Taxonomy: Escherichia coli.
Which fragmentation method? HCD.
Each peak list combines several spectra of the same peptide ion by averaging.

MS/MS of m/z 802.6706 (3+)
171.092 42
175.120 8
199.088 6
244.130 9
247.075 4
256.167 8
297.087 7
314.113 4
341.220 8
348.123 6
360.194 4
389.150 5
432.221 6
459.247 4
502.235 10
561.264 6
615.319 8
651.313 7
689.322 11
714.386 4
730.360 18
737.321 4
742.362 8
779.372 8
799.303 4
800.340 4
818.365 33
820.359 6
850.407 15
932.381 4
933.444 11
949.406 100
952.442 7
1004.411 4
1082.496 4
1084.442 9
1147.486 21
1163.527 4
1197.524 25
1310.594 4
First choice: IGEVHDGAATM[Oxidation]DW[Carboxymethyl]MEQEQER
Certainty: 60%
Other possibilities: IGEVHDGAATMDW[Carboxymethyl]M[Oxidation]EQEQER (40%)
These differ only in where the modification sits.
Interpreted peaks for the first candidate:
- 949.41: y7
- 818.37: y6
- 850.41: b9
- 689.32: y5
- 933.44: b10-H2O
- 244.13: int AAT
- 779.37: b8
- 175.12: y1
- 651.31: b6
- 561.26: y4
- 432.22: y3
- 389.15: int MEQ
- 932.38: y7-NH3